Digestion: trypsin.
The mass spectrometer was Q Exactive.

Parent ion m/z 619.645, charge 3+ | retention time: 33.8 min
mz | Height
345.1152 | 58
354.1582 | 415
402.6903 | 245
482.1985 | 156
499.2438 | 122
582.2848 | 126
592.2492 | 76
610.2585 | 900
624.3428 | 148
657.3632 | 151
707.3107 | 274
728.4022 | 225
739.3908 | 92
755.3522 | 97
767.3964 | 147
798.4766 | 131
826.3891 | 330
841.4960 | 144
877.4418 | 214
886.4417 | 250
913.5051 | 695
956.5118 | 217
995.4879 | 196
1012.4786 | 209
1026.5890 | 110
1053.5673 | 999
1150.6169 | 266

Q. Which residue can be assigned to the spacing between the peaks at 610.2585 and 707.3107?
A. Difference 97.0522, in line with proline (P) (residue mass 97.0528).

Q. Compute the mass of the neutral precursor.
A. (m/z − 1.00728) × 3 = 1855.913 Da.

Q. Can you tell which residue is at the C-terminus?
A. Lysine [K].

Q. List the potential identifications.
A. GSAHEQPPPDLASYLFK
Assignment confidence: 99%

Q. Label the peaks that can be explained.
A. 354.1582 -> b7++; 402.6903 -> b8++; 482.1985 -> b5; 592.2492 -> b6-H2O; 610.2585 -> b6; 624.3428 -> y11++; 657.3632 -> y5; 707.3107 -> b7; 728.4022 -> y6; 841.4960 -> y7; 956.5118 -> y8; 1053.5673 -> y9; 1150.6169 -> y10

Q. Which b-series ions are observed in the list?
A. b5, b6, b7 and b8.

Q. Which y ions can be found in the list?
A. y5, y6, y7, y8, y9, y10 and y11.

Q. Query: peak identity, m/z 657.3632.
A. What appears at m/z 657.3632 is y5, namely the last 5 residues (SYLFK), charge 1+.

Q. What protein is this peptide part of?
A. ATP-dependent Clp protease proteolytic subunit-related protein 4, chloroplastic (CLPR4, Q8LB10), residues 96 to 112.